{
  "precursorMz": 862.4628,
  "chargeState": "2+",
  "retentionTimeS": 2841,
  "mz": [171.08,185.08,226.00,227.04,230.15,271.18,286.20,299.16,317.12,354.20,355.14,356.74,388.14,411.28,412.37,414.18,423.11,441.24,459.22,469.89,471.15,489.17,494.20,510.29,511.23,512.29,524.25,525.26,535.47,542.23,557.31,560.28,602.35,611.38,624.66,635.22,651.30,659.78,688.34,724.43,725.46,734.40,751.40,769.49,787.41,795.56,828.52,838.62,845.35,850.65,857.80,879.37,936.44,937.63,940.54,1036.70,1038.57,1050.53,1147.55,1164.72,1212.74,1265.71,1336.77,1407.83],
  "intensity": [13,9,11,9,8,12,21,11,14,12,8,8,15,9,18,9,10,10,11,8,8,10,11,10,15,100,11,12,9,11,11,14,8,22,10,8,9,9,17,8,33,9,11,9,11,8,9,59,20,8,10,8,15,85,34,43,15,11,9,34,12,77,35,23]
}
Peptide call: STQAATQVVLNVPETR[+10.0083] (prob. 0.99)
Formula: C66[13C]6H124N18[15N]4O26; Calculated mass: 1722.9140 Da; Error: -1.7 ppm; Cleavages seen: 12 of 15; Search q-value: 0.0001; Precursor neutral mass: 1722.911 Da
Matched peaks: 171.08 -> b2-H2O, 185.08 -> y1, 286.20 -> y2, 299.16 -> b3-H2O, 317.12 -> b3, 388.14 -> b4, 441.24 -> b5-H2O, 459.22 -> b5, 494.20 -> y4-H2O, 512.29 -> y4, 542.23 -> b6-H2O, 560.28 -> b6, 611.38 -> y5, 688.34 -> b7, 725.46 -> y6, 769.49 -> b8-H2O, 787.41 -> b8, 838.62 -> y7, 937.63 -> y8, 1036.70 -> y9, 1164.72 -> y10, 1212.74 -> b12, 1265.71 -> y11, 1336.77 -> y12, 1407.83 -> y13

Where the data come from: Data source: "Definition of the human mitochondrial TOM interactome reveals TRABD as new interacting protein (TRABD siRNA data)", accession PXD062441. This one is from Homo sapiens. The sample: strain: HEK293 Flp-In T-REx; material: whole cell lysate; medium: SILAC DMEM high glucose with 10% dialyzed FBS; time: 72 h after siRNA transfection; silac mix: TRABD siRNA versus non-targeting siRNA. Enzyme used for proteolysis: trypsin. The peptide ions were fragmented by HCD; the mass spectrometer was Orbitrap Ascend. Fragment tolerance: 0.5 m/z.